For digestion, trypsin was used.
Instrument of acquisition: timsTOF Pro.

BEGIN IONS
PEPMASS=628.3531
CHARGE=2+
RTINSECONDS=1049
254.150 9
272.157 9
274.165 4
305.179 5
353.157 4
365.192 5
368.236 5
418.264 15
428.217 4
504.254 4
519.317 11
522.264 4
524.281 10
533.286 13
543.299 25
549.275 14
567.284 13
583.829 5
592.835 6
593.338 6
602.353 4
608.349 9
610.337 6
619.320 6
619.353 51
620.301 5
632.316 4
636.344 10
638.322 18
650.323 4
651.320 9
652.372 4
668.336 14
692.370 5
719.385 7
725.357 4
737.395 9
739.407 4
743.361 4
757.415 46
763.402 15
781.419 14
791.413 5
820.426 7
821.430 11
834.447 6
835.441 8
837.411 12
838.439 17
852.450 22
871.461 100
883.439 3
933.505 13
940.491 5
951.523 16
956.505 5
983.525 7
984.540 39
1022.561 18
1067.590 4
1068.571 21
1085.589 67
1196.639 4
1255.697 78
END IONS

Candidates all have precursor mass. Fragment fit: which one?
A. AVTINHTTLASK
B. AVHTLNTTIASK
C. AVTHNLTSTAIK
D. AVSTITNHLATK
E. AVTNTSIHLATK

It is A, AVTINHTTLASK. For the b and y ions, the match counts are 15 for A, 11 for B, 8 for C, 3 for D and 5 for E.

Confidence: 0.99
Fragment annotation: 254.150 = b3-18, 272.157 = b3, 305.179 = y3, 353.157 = internal NHT, 365.192 = internal INH, 418.264 = y4, 519.317 = y5, 543.299 = y10^2, 583.829 = y11-18^2, 592.835 = y11^2, 593.338 = y11^2 M+1, 602.353 = y6-18, 608.349 = a6, 619.320 = b6-17, 619.353 = p-18^2, 636.344 = b6, 719.385 = b7-18, 737.395 = b7, 739.407 = y7-18, 757.415 = y7, 820.426 = b8-18, 838.439 = b8, 871.461 = y8, 933.505 = b9-18, 951.523 = b9, 984.540 = y9, 1022.561 = b10, 1067.590 = y10-18, 1068.571 = y10-17, 1085.589 = y10, 1255.697 = p